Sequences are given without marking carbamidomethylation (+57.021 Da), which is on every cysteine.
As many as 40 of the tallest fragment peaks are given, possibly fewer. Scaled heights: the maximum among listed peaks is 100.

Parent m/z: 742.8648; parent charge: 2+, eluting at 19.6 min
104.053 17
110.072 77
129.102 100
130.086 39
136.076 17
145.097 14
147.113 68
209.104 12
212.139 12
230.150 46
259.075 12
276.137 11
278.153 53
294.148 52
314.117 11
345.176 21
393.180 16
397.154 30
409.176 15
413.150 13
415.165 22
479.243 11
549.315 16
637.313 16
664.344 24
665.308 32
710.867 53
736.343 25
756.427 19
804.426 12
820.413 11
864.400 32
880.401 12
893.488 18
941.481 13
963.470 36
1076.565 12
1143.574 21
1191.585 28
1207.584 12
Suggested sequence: (-17.03)-QMATLHAQVIDM(+15.99)K
Estimated confidence: 99%
Mods: cyclisation to pyroglutamate on the N-terminus and oxidation on M12 | Intensity explained: 77% | Backbone bonds with an ion: 10 of 12 | Organism: Pteropus alecto | Measured neutral mass: 1483.715 Da
Peak annotations: 104.053 is imm M, 110.072 is imm H, 129.102 is y1-H2O, 130.086 is y1-NH3, 147.113 is y1, 209.104 is HA internal, 230.150 is y2-CH4SO, 276.137 is y2-H2O, 294.148 is y2, 314.117 is b3, 345.176 is y3-CH4SO, 397.154 is b4-H2O, 409.176 is y3, 415.165 is b4, 479.243 is y8 2+, 637.313 is a6, 665.308 is b6, 710.867 is prec-CH4SO 2+, 736.343 is b7, 756.427 is y7-CH4SO, 820.413 is y7, 864.400 is b8, 893.488 is y8-CH4SO, 963.470 is b9, 1076.565 is b10, 1191.585 is b11

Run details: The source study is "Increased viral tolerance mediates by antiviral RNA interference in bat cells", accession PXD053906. Sample: Pteropus alecto. Sample details: strain: PaKi (bat kidney cell line); material: cell lysate immunoprecipitate; treatment: Sindbis virus (SINV-GFP) infection; dose: MOI 0.5; time: 24 h post infection; extract: J2 anti-dsRNA antibody pull-down. Peptides were generated by digestion with trypsin. Which instrument and fragmentation? Q Exactive HF and HCD.